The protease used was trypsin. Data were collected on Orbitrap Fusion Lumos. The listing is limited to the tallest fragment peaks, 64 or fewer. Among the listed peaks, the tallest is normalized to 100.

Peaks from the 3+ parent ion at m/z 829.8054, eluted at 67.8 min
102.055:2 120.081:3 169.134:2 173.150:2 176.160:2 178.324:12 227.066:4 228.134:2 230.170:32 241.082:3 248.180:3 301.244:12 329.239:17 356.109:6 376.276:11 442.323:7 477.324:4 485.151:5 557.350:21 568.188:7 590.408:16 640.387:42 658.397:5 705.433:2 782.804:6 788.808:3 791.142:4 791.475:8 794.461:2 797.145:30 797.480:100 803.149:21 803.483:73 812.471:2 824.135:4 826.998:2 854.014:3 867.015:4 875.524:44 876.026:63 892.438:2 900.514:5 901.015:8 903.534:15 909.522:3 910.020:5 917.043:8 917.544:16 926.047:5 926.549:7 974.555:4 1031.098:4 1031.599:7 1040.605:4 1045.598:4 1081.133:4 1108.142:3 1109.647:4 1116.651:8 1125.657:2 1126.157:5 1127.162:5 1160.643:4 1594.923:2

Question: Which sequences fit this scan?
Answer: [TMT6plex]-VLDT[Phospho]PGPVLNLRPTDITK[TMT6plex]
ID confidence: almost certain, 99%

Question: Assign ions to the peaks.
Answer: 376.28 -> y1, 477.32 -> y2, 590.41 -> y3, 705.43 -> y4, 903.53 -> y6, 827.00 -> y13++, 875.52 -> y14++, 329.24 -> b1, 442.32 -> b2, 557.35 -> b3, 892.44 -> b6, 867.02 -> y14-NH3++, 917.04 -> y15-H3PO4++, 974.56 -> y16-H3PO4++, 1031.10 -> y17-H3PO4++, 640.39 -> b4-H3PO4, 794.46 -> b6-H3PO4, 900.51 -> b15-H3PO4++, 301.24 -> a1, 797.15 -> precursor-H3PO4+++, 824.14 -> precursor-NH3+++, 230.17 -> tag ion, 876.03 -> y14++ 13C, 901.02 -> b15-H3PO4++ 13C, 917.54 -> y15-H3PO4++ 13C, 1031.60 -> y17-H3PO4++ 13C